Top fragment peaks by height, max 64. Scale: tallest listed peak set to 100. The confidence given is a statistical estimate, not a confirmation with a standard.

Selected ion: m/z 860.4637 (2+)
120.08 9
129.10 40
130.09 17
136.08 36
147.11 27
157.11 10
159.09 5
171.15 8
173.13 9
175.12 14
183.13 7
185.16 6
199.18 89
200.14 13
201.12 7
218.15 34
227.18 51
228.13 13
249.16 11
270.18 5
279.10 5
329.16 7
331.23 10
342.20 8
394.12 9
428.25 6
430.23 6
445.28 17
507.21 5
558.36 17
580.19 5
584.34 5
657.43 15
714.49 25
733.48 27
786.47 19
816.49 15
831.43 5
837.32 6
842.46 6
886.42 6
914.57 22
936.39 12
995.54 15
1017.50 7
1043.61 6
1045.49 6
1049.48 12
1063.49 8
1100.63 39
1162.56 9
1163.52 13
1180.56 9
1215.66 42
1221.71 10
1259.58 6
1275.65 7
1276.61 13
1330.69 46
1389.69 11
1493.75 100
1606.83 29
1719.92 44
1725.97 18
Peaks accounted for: 147.11: y1 +K | 218.15: y2 +A | 331.23: y3 +L | 445.28: y4 +N | 558.36: y5 +L | 657.43: y6 +V | 786.47: y7 +E | 914.57: y8 +K | 1043.61: y9 +E | 1100.63: y10 +G | 1215.66: y11 +D | 1330.69: y12 +D | 1493.75: y13 +Y | 1606.83: y14 +L | 227.18: b2 +IL | 1063.49: b9 | 1162.56: b10 +V | 1275.65: b11 +L | 1389.69: b12 +N | 129.10: y1-H2O | 130.09: y1-NH3 | 200.14: y2-H2O | 201.12: y2-NH3 | 428.25: y4-NH3 | 1045.49: b9-H2O | 199.18: a2 | 1719.92: parent | 228.13: int(LN) | 279.10: int(YD) | 342.20: int(EVL) | 394.12: int(YDD) | 507.21: int(LYDD) | 136.08: immonium Y
Best hit: ILYDDGEKEVLNLAK
Estimated probability: 99%
Lower-ranked matches: n/a
PTMs: none; Formula: C77H126N18O26; Calculated monoisotopic mass: 1718.9091 Da; Neutral mass: 1718.913 Da

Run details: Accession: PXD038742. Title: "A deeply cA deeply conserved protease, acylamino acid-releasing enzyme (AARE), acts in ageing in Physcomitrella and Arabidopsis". Sample conditions: organism: Physcomitrella patens. Protein digestion was performed with trypsin. Acquired on Q Exactive.